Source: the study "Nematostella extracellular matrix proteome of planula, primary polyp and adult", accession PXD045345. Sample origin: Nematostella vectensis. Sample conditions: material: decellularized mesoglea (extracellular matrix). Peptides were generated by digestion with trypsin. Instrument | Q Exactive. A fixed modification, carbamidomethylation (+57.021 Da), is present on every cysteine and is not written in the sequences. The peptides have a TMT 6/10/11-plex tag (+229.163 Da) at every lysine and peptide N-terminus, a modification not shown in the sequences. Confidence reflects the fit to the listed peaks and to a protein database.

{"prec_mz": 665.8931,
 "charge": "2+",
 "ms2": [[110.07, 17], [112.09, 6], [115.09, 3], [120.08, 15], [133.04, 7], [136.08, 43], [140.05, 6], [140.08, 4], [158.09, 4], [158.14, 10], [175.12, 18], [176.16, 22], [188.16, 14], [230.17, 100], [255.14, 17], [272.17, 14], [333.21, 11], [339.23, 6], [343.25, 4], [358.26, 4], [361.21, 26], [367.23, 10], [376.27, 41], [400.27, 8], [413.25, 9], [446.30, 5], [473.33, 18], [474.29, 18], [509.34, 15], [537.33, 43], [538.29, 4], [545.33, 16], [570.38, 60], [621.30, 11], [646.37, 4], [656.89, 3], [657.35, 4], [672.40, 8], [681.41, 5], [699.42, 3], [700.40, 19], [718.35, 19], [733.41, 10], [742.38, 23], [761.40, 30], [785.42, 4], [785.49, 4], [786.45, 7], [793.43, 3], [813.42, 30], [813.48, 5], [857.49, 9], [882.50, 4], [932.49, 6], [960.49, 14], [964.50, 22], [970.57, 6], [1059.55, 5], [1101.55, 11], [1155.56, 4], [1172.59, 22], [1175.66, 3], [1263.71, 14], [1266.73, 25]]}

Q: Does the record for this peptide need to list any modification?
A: No, none to report.

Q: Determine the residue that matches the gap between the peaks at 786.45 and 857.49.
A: Between the peaks lies a gap of 71.04, matching alanine (A), for which the residue mass is 71.04.

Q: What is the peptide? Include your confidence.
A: MLASEPPK
Conf.: near certain, 99%
Alternatives: none

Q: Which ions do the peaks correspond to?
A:
* 376.27 = y1
* 473.33 = y2
* 570.38 = y3
* 699.42 = y4
* 786.45 = y5
* 857.49 = y6
* 970.57 = y7
* 361.21 = b1
* 474.29 = b2
* 545.33 = b3
* 761.40 = b5
* 358.26 = y1-H2O
* 681.41 = y4-H2O
* 333.21 = a1
* 446.30 = a2
* 733.41 = a5
* 656.89 = precursor-H2O(2+)
* 230.17 = tag ion

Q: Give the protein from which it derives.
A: VWFA domain-containing protein (NEMVEDRAFT_v1g238863, A7RK44), residues 189 to 196.

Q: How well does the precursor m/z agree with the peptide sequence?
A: Referenced to the computed m/z of 665.8939, the error is -1.2 ppm.

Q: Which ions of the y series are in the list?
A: y1, y2, y3, y4, y5, y6 and y7.